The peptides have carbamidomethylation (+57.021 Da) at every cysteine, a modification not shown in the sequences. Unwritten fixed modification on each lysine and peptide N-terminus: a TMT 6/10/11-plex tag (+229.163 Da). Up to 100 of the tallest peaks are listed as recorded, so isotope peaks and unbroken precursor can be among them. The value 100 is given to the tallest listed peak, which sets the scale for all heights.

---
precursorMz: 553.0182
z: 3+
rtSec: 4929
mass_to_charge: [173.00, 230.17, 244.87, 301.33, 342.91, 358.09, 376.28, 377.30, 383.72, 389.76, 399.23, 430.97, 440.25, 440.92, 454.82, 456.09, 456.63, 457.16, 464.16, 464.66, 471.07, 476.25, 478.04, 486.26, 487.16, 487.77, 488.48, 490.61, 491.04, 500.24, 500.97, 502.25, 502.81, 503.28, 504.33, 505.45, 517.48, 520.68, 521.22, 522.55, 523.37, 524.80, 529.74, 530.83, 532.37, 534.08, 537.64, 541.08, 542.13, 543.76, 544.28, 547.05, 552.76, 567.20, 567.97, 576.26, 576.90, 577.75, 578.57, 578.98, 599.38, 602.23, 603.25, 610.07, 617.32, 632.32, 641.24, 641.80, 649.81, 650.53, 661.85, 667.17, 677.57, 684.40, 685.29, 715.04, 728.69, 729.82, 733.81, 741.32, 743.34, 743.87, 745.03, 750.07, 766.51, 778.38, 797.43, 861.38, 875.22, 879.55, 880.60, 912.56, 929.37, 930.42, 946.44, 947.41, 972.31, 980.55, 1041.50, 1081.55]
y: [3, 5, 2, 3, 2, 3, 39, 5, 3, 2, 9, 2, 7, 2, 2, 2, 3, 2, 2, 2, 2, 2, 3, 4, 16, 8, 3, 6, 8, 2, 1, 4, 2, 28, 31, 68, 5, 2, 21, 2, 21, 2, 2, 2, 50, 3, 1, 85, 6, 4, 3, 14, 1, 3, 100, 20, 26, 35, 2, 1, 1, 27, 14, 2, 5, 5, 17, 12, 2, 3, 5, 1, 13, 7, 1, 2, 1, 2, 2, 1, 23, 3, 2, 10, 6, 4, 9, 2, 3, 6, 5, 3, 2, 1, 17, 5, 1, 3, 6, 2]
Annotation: 376.28 [y1 +K], 505.45 [y2 +E], 576.26 [y3 +A], 677.57 [y4 +T], 778.38 [y5 +T], 766.51 [b6], 879.55 [b7 +L], 980.55 [b8 +T], 541.08 [b9(2+) +T], 576.90 [b10(2+) +A], 641.24 [b11(2+) +E], 532.37 [b9-H2O(2+)], 567.97 [b10-H2O(2+)], 547.05 [parent-H2O(3+)], 377.30 [y1+i]
Peptide call: PLGIGVLTTAEK, high, 99%
Chemical formula: C70[13C]8H135N15[15N]2O21
Precursor mass error: +6.0 ppm
Intensity explained: 49%
From protein: Selenide, water dikinase (selD, P66794)
Species: Escherichia coli
Precursor neutral mass: 1656.033 Da

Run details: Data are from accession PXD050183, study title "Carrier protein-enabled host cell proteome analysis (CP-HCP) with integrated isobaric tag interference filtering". The sample material stems from Escherichia coli. Digestion enzyme: trypsin. Spectra were acquired by CID fragmentation; the instrument was Orbitrap Fusion. Fragment tolerance: 0.5 m/z.